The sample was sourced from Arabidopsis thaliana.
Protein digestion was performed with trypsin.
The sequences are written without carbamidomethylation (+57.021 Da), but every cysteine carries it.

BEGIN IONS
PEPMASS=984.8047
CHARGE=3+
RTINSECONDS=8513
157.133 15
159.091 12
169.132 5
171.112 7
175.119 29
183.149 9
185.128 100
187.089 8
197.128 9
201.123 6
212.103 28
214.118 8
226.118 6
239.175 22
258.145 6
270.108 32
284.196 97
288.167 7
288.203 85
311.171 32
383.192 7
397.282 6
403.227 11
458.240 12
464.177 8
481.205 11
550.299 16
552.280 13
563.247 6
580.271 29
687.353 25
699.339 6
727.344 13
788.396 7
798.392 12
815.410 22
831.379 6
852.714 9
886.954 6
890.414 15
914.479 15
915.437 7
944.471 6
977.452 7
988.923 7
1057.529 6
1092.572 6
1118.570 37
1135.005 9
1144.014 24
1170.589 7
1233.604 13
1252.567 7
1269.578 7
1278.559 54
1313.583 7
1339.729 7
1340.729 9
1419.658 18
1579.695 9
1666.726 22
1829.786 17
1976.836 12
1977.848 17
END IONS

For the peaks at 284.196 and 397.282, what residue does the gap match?
Peak-to-peak difference 113.086; matches leucine or isoleucine (L/I), residue mass 113.084.

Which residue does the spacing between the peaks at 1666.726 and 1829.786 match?
Gap 163.060: tyrosine (Y), residue mass 163.063.

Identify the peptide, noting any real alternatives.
{"LAVLPGDPNVFYSCGEDGFVQHFDIR": 0.99}

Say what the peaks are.
| m/z | ion |
|---|---|
| 175.119 | y(1)+ +R |
| 288.203 | y(2)+ +I |
| 403.227 | y(3)+ +D |
| 550.299 | y(4)+ +F |
| 687.353 | y(5)+ +H |
| 815.410 | y(6)+ +Q |
| 914.479 | y(7)+ +V |
| 1118.570 | y(9)+ +GF |
| 1233.604 | y(10)+ +D |
| 1419.658 | y(12)+ +GE |
| 1579.695 | y(13)+ +C |
| 1666.726 | y(14)+ +S |
| 1829.786 | y(15)+ +Y |
| 1976.836 | y(16)+ +F |
| 988.923 | y(16)++ |
| 1144.014 | y(19)++ +PNV |
| 1278.559 | y(22)++ +PGD |
| 185.128 | b(2)+ +LA |
| 284.196 | b(3)+ +V |
| 397.282 | b(4)+ +L |
| 798.392 | y(6)-NH3+ |
| 1135.005 | y(19)-H2O++ |
| 157.133 | a(2)+ |
| 171.112 | AV internal |
| 212.103 | PN internal |
| 214.118 | NV internal |
| 270.108 | PGD internal |
| 311.171 | PNV internal |
| 383.192 | LPGD internal |
| 458.240 | PNVF internal |
| 481.205 | PGDPN internal |
| 580.271 | PGDPNV internal |
| 1977.848 | y(16)+ M+1 |